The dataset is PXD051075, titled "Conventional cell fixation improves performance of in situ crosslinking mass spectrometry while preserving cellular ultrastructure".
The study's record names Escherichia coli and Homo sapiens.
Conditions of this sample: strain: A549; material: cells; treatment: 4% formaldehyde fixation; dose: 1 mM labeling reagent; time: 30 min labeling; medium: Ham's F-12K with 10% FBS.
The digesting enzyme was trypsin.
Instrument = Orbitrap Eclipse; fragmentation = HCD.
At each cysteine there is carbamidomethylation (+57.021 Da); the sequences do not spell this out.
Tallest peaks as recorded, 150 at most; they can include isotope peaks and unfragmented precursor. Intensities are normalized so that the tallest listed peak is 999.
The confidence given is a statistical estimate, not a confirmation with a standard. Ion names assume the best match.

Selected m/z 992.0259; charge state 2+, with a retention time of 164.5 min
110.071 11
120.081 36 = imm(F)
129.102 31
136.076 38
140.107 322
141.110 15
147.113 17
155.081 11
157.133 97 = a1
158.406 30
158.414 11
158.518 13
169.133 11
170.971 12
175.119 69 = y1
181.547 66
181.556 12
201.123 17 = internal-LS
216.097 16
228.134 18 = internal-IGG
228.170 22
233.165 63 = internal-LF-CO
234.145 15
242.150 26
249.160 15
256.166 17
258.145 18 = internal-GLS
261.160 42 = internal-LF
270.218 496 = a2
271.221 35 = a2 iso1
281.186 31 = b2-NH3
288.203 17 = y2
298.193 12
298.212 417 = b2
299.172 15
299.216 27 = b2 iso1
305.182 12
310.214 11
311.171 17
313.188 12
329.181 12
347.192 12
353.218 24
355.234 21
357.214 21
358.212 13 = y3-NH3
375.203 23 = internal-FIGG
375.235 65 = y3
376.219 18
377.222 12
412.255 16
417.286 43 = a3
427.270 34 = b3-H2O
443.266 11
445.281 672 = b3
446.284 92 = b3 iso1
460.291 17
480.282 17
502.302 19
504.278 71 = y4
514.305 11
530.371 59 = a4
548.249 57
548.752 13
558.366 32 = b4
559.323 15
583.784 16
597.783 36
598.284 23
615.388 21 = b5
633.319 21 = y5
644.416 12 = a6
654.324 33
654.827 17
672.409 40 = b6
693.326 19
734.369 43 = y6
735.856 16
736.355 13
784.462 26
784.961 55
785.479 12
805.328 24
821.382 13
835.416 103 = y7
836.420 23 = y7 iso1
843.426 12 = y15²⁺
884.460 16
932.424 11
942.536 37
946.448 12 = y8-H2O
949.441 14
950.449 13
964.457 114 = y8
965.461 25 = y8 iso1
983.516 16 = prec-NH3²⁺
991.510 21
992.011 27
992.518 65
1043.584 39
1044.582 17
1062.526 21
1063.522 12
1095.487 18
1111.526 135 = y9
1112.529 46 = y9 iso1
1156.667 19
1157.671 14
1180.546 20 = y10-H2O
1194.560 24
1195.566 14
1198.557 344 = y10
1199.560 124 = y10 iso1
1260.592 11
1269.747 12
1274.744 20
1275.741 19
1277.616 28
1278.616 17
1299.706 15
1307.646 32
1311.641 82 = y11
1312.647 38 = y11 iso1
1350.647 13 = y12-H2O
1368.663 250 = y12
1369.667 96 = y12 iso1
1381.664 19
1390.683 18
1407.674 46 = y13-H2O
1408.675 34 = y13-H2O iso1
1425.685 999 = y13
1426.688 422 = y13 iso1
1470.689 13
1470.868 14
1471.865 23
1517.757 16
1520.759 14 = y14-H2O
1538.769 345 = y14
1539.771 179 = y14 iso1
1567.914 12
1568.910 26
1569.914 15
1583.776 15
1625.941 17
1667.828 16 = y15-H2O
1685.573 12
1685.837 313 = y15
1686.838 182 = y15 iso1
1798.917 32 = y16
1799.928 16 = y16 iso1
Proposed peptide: K(prop)LFIGGLSFETTEESLR (confidence 90%)
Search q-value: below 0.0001
Protein: Heterogeneous nuclear ribonucleoproteins A2/B1 (HNRNPA2B1, P22626)
Position in protein: 22-38
Taxon: Homo sapiens
Neutral mass: 1982.037 Da
Order not fixed by the main ion series: none